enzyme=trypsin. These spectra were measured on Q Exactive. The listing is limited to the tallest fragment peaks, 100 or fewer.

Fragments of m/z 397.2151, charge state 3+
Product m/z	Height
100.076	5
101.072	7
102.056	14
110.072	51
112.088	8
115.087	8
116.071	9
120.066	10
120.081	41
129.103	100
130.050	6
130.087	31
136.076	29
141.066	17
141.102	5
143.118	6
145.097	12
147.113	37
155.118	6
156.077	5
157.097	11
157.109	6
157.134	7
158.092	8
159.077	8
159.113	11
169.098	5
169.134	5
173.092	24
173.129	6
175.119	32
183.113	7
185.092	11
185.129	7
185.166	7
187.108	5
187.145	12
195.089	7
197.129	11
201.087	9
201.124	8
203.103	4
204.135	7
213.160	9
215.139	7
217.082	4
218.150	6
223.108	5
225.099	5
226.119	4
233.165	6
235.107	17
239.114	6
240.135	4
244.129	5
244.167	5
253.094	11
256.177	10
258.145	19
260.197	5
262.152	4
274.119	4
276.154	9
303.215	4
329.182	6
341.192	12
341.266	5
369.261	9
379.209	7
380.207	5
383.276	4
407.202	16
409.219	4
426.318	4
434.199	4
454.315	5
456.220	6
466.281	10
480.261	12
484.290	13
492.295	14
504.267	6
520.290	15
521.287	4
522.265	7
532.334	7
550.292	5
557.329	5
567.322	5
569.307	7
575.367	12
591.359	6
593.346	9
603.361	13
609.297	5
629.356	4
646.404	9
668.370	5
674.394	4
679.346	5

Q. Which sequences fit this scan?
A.
  RVIDTTLDEK - 0.90

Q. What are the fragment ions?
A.
* 147.113 = y1 +K
* 276.154 = y2 +E
* 504.267 = y4 +LD
* 256.177 = b2 +RV
* 369.261 = b3 +I
* 484.290 = b4 +D
* 129.103 = y1-H2O
* 130.087 = y1-NH3
* 258.145 = y2-H2O
* 120.081 = b2-NH3^2+
* 466.281 = b4-H2O
* 567.322 = b5-H2O
* 668.370 = b6-H2O
* 341.266 = a3
* 102.056 = imm. E
* 112.088 = imm. R-NH3

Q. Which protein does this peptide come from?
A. Succinate dehydrogenase [ubiquinone] flavoprotein subunit, mitochondrial (tca-12, A7UWT5), residues 627 to 636.

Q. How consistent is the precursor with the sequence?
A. Using the theoretical m/z of 397.2189, one obtains an error of -9.7 ppm.